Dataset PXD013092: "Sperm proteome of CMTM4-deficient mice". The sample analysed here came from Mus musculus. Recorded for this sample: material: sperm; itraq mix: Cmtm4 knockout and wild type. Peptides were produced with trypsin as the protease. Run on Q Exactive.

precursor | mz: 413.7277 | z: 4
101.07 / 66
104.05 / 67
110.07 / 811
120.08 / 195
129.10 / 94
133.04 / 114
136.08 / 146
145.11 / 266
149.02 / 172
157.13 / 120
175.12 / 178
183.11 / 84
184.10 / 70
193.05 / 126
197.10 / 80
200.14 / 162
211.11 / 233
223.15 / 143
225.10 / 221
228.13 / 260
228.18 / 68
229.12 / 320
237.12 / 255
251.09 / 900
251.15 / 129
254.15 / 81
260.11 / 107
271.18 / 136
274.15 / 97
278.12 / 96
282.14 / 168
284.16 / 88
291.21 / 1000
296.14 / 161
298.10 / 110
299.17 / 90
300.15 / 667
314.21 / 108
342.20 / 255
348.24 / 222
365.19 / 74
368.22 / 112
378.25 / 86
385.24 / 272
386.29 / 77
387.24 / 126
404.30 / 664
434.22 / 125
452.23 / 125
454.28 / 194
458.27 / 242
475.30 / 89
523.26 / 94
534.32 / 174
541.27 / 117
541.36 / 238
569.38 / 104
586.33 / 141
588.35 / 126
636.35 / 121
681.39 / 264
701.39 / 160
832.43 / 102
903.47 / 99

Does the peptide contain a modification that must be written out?
Yes, the peptide is modified: carbamidomethylation on C10 and an iTRAQ 4-plex tag on K13.

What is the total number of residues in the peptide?
It has 13 residues.

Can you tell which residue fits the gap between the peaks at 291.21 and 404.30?
Taking the difference yields 113.09, in agreement with leucine or isoleucine (L/I), residue mass 113.08.

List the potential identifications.
LASHLNLAMC[+57.0215]HLK[+144.1021]
How sure: 99%

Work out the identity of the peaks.
imm. M = 104.05, imm. H = 110.07, imm. C(cam) = 133.04, tag ion = 145.11, a2+ = 157.13, b3-H2O+ = 254.15, y3++ = 271.18, int. ASH-H2O = 278.12, y1+ = 291.21, int. ASH = 296.14, int. NLA = 299.17, int. HLN = 365.19, y2-H2O+ = 386.29, y2+ = 404.30, int. SHLN = 452.23, y3+ = 541.36, b6+ = 636.35, y4+ = 701.39, y5+ = 832.43, y6+ = 903.47

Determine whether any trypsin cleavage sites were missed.
Missed cleavages: none.

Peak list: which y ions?
y1, y2, y3, y4, y5 and y6.

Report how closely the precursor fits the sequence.
The error is -0.2 ppm relative to the theoretical m/z of 413.7278.